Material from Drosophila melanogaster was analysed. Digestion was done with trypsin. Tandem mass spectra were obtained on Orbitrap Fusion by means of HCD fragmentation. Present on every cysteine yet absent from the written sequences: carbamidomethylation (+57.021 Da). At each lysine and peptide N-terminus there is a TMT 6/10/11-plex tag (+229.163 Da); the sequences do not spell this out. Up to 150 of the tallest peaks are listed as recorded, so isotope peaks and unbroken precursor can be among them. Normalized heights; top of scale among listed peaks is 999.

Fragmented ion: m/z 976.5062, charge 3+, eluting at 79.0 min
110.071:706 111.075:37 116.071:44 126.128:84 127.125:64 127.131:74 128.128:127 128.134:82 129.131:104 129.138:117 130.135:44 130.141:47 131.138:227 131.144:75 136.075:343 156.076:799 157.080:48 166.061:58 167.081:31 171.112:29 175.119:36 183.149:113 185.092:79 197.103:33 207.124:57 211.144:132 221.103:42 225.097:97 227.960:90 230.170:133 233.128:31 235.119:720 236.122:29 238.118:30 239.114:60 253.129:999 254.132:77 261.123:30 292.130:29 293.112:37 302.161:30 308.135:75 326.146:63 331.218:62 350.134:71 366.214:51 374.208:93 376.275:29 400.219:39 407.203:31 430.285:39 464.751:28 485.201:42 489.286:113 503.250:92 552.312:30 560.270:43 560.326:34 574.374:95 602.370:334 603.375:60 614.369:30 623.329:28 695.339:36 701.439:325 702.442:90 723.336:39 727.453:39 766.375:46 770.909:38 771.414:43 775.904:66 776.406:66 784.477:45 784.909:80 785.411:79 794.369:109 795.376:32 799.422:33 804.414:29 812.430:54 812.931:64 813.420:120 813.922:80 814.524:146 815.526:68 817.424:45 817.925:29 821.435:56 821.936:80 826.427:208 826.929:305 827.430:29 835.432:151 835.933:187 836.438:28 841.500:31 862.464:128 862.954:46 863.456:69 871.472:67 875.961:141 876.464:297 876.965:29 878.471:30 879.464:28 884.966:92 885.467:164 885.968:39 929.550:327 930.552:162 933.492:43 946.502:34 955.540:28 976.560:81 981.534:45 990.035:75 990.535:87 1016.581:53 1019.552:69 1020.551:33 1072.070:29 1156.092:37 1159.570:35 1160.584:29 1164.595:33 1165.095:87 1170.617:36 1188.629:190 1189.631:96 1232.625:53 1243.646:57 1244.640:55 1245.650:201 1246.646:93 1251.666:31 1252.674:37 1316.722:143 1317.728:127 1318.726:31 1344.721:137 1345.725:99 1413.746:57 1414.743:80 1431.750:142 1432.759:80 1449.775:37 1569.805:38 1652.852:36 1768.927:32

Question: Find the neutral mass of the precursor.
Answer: The m/z less the proton mass (1.00728), all multiplied by 3, is 2926.497 Da.

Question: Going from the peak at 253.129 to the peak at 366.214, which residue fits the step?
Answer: The peaks are 113.085 apart, matching leucine or isoleucine (L/I) with residue mass 113.084.

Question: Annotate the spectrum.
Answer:
110.071 imm. H
111.075 imm. H isotope
126.128 tag reporter
127.125 tag reporter
127.131 tag reporter
128.128 tag reporter
128.134 tag reporter
129.131 tag reporter
129.138 tag reporter
130.135 tag reporter
130.141 tag reporter
131.138 tag reporter
131.144 tag reporter
136.075 imm. Y
156.076 y1
157.080 y1 isotope
171.112 internal-GI
183.149 internal-PI-CO
197.103 internal-SH-CO
211.144 internal-PI
221.103 internal-HT-H2O
225.097 internal-SH
230.170 intact tag
235.119 y2-H2O
236.122 y2-H2O isotope
239.114 internal-HT
253.129 y2
254.132 y2 isotope
292.130 internal-GYA
293.112 internal-YE
308.135 internal-SHT-H2O
326.146 internal-SHT
331.218 b1
350.134 internal-YEG
366.214 y3
374.208 internal-PIY
489.286 b3
503.250 internal-PIYE
560.270 internal-PIYEG
574.374 a4
602.370 b4
603.375 b4 isotope
701.439 b5
702.442 b5 isotope
723.336 internal-PIYEGY
775.904 b14-H2O++
776.406 b14-H2O++ isotope
784.909 b14++
785.411 b14++ isotope
814.524 b6
815.526 b6 isotope
826.427 b15-H2O++
826.929 b15-H2O++ isotope
827.430 b15-H2O++ 2nd isotope
835.432 b15++
835.933 b15++ isotope
836.438 b15++ 2nd isotope
875.961 b16-H2O++
884.966 b16++
885.467 b16++ isotope
885.968 b16++ 2nd isotope
929.550 b7
930.552 b7 isotope
933.492 b17++
990.035 b18++
990.535 b18++ isotope
1016.581 b8
1159.570 y10
1164.595 b21++
1165.095 b21++ isotope
1170.617 b10-H2O
1188.629 b10
1189.631 b10 isotope
1245.650 b11
1246.646 b11 isotope
1316.722 a12
1317.728 a12 isotope
1318.726 a12 2nd isotope
1344.721 b12
1345.725 b12 isotope
1413.746 b13-H2O
1414.743 b13-H2O isotope
1431.750 b13
1432.759 b13 isotope
1768.927 b16

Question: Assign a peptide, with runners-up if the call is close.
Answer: TTGIVLDSGDGVSHTVPIYEGYALPH (0.99)

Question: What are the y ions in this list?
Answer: y1, y2, y3 and y10.

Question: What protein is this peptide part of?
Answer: Actin-5C (Act5C, P10987), residues 149 to 174 (other genes whose proteins hold it: 6).

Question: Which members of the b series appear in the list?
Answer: b1, b3, b4, b5, b6, b7, b8, b10, b11, b12, b13, b14, b15, b16, b17, b18 and b21.